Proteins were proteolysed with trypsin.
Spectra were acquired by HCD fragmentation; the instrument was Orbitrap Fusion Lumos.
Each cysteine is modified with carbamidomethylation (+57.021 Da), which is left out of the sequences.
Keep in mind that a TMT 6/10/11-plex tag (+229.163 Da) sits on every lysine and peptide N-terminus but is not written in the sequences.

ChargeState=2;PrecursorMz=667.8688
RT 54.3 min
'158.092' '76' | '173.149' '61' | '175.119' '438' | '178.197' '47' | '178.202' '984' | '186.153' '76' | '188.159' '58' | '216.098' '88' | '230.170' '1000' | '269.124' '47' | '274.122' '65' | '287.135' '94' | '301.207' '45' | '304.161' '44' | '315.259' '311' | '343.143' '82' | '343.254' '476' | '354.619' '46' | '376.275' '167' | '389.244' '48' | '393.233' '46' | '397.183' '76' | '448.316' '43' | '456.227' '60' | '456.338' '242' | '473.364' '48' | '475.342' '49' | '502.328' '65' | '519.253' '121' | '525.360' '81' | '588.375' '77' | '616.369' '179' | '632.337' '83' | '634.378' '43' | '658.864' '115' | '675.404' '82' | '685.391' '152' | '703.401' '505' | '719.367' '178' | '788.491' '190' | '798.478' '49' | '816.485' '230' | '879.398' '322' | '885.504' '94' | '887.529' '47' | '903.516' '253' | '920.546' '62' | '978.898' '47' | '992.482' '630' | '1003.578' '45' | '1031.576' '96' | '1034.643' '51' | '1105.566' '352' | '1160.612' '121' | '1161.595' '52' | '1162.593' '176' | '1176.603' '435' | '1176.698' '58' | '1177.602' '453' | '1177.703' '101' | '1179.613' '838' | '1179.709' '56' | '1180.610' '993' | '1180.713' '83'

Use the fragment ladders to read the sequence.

Precursor neutral mass is 1333.723 Da (m/z 667.8688, charge state 2+).

y ions, from the C-terminus, starting at water plus a proton (19.018):
y1 175.119: +156.101 = R
y2 304.161: +129.042 = E
y4 519.253: +215.092 = maybe N + T, or Q + S; order not shown
y5 632.337: +113.084 = L/I
y6 719.367: +87.030 = S
y7 879.398: +160.031 = C(+57.02)
y8 992.482: +113.084 = L/I
What is left from the last y ion to MH+: 342.25 = L/I with the terminal +229.16

b ions, from the N-terminus, starting at a proton (1.007):
b1 343.254: +342.247 = L/I with the terminal +229.16
b2 456.338: +113.084 = L/I
b3 616.369: +160.031 = C(+57.02)
b4 703.401: +87.032 = S
b5 816.485: +113.084 = L/I
b6 903.516: +87.031 = S
b7 1031.576: +128.060 = Q
b8 1160.612: +129.036 = E
Step from the final b ion to the whole peptide (MH+ - H2O): 156.11 = R

The assignment is LLCSISQER, and calculation gives its mass as 1333.723 Da. Caveat: nothing in these steps tells L from I.

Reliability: 99%
Ions assigned: 230.170 = cleaved tag, 992.482 = y8, 703.401 = b4, 343.254 = b1, 175.119 = y1, 879.398 = y7, 315.259 = a1, 903.516 = b6, 456.338 = b2, 816.485 = b5, 788.491 = a5, 616.369 = b3, 719.367 = y6, 685.391 = b4-H2O, 519.253 = y4, 1160.612 = b8, 658.864 = prec-H2O 2+, 1031.576 = b7, 287.135 = y2-NH3, 885.504 = b6-H2O, 632.337 = y5, 675.404 = a4, 588.375 = a3, 158.092 = y1-NH3, 798.478 = b5-H2O, 1003.578 = a7, 304.161 = y2